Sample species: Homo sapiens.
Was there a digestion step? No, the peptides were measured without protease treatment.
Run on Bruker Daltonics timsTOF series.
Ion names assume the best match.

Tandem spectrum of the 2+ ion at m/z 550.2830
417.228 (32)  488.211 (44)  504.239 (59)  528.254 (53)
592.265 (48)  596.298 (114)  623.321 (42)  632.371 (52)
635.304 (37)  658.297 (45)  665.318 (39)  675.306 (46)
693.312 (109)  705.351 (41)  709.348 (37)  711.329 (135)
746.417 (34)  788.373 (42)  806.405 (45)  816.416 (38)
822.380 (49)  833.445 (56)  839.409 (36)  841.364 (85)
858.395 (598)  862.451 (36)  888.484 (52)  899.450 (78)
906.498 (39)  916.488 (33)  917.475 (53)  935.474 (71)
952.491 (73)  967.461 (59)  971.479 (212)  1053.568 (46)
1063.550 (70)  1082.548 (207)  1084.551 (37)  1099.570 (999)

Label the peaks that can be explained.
[(596.298, "y5"), (711.329, "y6 +D"), (858.395, "y7 +F"), (971.479, "y8 +I"), (632.371, "b5"), (746.417, "b6 +N"), (833.445, "b7 +S"), (417.228, "b7++"), (693.312, "y6-H2O"), (841.364, "y7-NH3"), (816.416, "b7-NH3"), (916.488, "b8-H2O"), (917.475, "b8-NH3"), (1099.570, "p")]

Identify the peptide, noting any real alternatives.
#1 KIFDKNSTF, probability 90%